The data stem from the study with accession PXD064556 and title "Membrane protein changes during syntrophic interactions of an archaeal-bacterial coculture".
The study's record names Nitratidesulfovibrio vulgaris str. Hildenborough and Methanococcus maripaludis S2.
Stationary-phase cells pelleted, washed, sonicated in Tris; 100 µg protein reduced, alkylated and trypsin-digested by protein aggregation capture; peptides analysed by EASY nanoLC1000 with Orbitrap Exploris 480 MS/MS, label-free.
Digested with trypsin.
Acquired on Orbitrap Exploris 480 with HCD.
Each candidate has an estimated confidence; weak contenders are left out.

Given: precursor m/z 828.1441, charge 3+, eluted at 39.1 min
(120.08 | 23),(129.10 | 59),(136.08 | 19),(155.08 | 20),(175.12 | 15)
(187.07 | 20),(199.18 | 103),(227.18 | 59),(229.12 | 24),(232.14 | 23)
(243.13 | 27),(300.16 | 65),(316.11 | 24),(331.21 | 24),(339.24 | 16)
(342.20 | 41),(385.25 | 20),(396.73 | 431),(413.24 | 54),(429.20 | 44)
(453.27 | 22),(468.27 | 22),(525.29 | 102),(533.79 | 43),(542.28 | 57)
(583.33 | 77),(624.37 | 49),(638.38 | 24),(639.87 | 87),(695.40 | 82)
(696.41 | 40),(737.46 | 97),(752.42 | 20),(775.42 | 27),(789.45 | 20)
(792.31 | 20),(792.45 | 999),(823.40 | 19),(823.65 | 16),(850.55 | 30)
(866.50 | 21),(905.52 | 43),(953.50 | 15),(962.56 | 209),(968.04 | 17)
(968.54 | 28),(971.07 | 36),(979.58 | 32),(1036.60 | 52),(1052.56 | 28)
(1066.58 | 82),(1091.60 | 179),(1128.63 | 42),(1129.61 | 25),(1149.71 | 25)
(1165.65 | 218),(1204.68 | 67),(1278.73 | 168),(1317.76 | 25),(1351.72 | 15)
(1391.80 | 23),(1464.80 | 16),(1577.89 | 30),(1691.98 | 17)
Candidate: LIDAEPLKDAVLIEGLPGIGHVGR, secure
Chemical formula: C112H188N30O33
Theoretical neutral mass: 2481.3955 Da
Precursor error: +6.0 ppm
Bond coverage: 19 of 23
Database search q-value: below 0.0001
From protein: Proteasome assembly chaperone family protein (MMP1611, Q6LWU3)
Residues: 9-32
Residues the ladder does not order: P6-L7, K8-A10
Ions assigned: y8+ (792.45), y8++ (396.73), b11+ (1165.65), y10+ (962.56), y11+ (1091.60), b12+ (1278.73), a2+ (199.18), y5+ (525.29), b12++ (639.87), b10+ (1066.58), y7+ (695.40), b11++ (583.33), y12+ (1204.68), int IDA (300.16), b2+ (227.18), b5+ (542.28), b4+ (413.24), int PLKDAV (624.37), int IDAE (429.20), b10++ (533.79), y22++ (1128.63), b3+ (342.20), b13++ (696.41), y19++ (971.07), b15+ (1577.89), y8-NH3+ (775.42), int IE (243.13), y13+ (1317.76), y6+ (638.38), y3+ (331.21), int DAE (316.11), int ID (229.12), y2+ (232.14), y4+ (468.27), y9++ (453.27), b7+ (752.42), b15++ (789.45), a4+ (385.25), int PG (155.08), int DA (187.07), int PLK (339.24), y1+ (175.12)